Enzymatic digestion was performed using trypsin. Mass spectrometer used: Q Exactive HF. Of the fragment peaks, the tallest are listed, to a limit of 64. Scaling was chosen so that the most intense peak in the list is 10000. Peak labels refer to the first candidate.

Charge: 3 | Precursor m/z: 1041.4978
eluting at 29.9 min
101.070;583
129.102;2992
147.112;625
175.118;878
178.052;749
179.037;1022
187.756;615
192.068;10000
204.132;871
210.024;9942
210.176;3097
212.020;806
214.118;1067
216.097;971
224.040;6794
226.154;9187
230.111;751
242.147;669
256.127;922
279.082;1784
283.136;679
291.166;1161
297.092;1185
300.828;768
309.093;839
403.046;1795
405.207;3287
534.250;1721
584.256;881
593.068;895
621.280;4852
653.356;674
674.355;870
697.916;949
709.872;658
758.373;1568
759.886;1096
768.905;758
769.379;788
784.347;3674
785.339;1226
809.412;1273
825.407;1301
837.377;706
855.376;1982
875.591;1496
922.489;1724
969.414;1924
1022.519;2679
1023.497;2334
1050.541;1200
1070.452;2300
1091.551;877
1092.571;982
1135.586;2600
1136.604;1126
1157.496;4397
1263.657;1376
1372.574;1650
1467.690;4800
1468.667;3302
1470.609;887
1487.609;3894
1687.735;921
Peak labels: 101.070 [Imm-Q], 129.102 [y1-H2O], 147.112 [y1], 204.132 [y2], 214.118 [b3], 291.166 [y3], 405.207 [y4], 534.250 [y5], 621.280 [y6], 674.355 [b14-NH3++], 709.872 [b15-NH3++], 759.886 [b16-H2O++], 768.905 [b16++], 784.347 [y7], 785.339 [y15-NH3++], 809.412 [b17-H2O++], 837.377 [y8-H2O], 855.376 [y8], 969.414 [y9], 1022.519 [b11], 1070.452 [y10], 1135.586 [b12], 1157.496 [y11], 1263.657 [b13], 1372.574 [y13], 1470.609 [y14-NH3], 1487.609 [y14], 1687.735 [y16]
Putative peptide: GGVPKPPSSSQIQTATVDSQSTNAYSENSGK
Certainty: secure
Also possible: n/a
Molecular formula: C129H208N38O52; Theoretical neutral mass: 3121.4800 Da; Precursor mass error: -2.7 ppm; Explained intensity: 40%; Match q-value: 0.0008